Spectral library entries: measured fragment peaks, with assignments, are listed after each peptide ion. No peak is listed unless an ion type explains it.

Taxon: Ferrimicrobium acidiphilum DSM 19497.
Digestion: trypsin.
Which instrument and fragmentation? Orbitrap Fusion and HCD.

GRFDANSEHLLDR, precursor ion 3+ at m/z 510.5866
175.119   334 [y(1)], 197.103   63 [b(2)-NH3], 214.130   37 [b(2)], 223.156   28 [internal HL-CO], 251.151   45 [internal HL], 273.119   29 [y(2)-NH3], 290.147   92 [y(2)], 327.191   602 [y(5)++]
331.158   33 [b(6)++], 365.668   60 [b(7)-H2O++], 366.162   54 [b(7)-NH3++], 374.674   49 [b(7)++], 382.707   46 [y(6)-H2O++], 391.713   36 [y(6)++], 403.231   574 [y(3)], 430.188   34 [b(8)-H2O++]
430.684   56 [b(8)-NH3++], 435.228   88 [y(7)++], 476.226   265 [b(4)], 492.251   30 [y(8)++], 498.719   36 [b(9)-H2O++], 504.586   347 [p-H2O+++], 504.916   680 [p-NH3+++], 507.725   617 [b(9)++]
516.315   913 [y(4)], 527.768   134 [y(9)++], 547.264   155 [b(5)], 564.272   193 [b(10)++], 620.808   55 [b(11)++], 653.375   728 [y(5)], 658.817   99 [y(11)++], 661.307   326 [b(6)]
669.813   29 [b(12)-NH3++], 678.323   240 [b(12)++], 720.344   60 [a(7)], 730.329   128 [b(7)-H2O], 748.339   277 [b(7)], 782.417   124 [y(6)], 849.386   195 [a(8)], 859.370   56 [b(8)-H2O]
860.359   65 [b(8)-NH3], 869.448   110 [y(7)], 877.381   999 [b(8)], 1014.438   57 [b(9)]
Assignment confidence: 0.99

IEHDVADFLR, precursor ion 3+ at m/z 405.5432
120.081   200 [F immonium], 158.092   26 [y(1)-NH3], 175.119   287 [y(1)], 187.072   29 [internal AD], 215.139   27 [a(2)], 218.139   57 [y(3)++], 233.165   35 [internal FL-CO], 235.108   90 [internal DF-CO]
248.114   168 [b(4)++], 249.098   125 [internal EH-H2O], 253.093   225 [internal HD], 261.159   22 [internal FL], 263.103   48 [internal DF], 267.109   160 [internal EH], 271.177   76 [y(2)-NH3], 288.203   382 [y(2)]
297.648   29 [b(5)++], 352.162   46 [internal HDV], 364.125   132 [internal EHD-H2O], 380.193   117 [b(3)], 382.135   170 [internal EHD], 418.246   37 [y(3)-NH3], 435.271   737 [y(3)], 477.210   24 [b(4)-H2O]
481.204   71 [internal EHDV], 486.749   92 [y(8)++], 495.220   681 [b(4)], 532.287   53 [y(4)-H2O], 533.266   75 [y(4)-NH3], 542.264   108 [y(9)-H2O++], 550.298   999 [y(4)], 594.288   316 [b(5)]
603.325   69 [y(5)-H2O], 621.335   476 [y(5)], 665.325   62 [b(6)], 702.393   29 [y(6)-H2O], 720.403   104 [y(6)], 780.350   95 [b(7)], 817.418   37 [y(7)-H2O], 835.429   264 [y(7)]
Assignment confidence: 0.99

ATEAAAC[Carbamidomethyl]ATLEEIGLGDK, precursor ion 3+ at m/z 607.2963
173.091   166 [b(2)], 187.146   93 [internal TL-CO], 215.139   132 [internal TL], 319.163   258 [y(3)], 333.124   105 [internal C[Carbamidomethyl]AT], 444.211   125 [b(5)], 489.269   443 [y(5)], 515.248   116 [b(6)]
602.352   364 [y(6)], 644.322   119 [y(12)-H2O++], 657.265   120 [b(7)-H2O], 731.395   473 [y(7)], 829.355   280 [b(9)-H2O], 860.438   999 [y(8)], 973.521   429 [y(9)], 1074.571   191 [y(10)]
Assignment confidence: 0.99

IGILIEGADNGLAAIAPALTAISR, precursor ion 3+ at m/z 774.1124
185.128   22 [internal LA], 240.135   17 [internal APA], 256.166   17 [internal LAA], 284.196   31 [b(3)], 397.280   42 [b(4)], 414.751   213 [y(8)++], 446.270   26 [y(4)], 450.269   42 [y(9)++]
510.365   25 [b(5)], 547.318   49 [y(5)], 639.408   30 [b(6)], 660.406   55 [y(6)], 731.441   43 [y(7)], 828.495   999 [y(8)], 899.531   363 [y(9)], 1012.613   140 [y(10)]
1053.557   215 [b(11)], 1083.652   69 [y(11)], 1154.684   61 [y(12)], 1166.632   86 [b(12)], 1237.671   101 [b(13)], 1291.693   46 [b(14)-NH3], 1308.714   260 [b(14)], 1492.842   26 [b(16)]
Assignment confidence: 0.99

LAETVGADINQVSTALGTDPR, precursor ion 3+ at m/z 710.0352
185.128   101 [b(2)], 201.087   50 [internal AE], 243.108   71 [internal NQ], 244.094   43 [internal GAD], 272.171   999 [y(2)], 314.171   93 [b(3)], 397.205   50 [b(4)-H2O], 415.216   53 [b(4)]
471.221   68 [y(4)-NH3], 486.294   52 [a(5)], 488.246   65 [y(4)], 496.277   132 [b(5)-H2O], 514.286   140 [b(5)], 545.267   428 [y(5)], 642.344   98 [b(7)], 658.352   363 [y(6)]
729.390   153 [y(7)], 757.375   124 [b(8)], 830.434   151 [y(8)], 852.443   42 [b(9)-H2O], 857.441   90 [y(17)++], 870.454   91 [b(9)], 917.467   612 [y(9)], 1016.531   148 [y(10)]
1112.559   199 [b(11)]
Assignment confidence: 0.99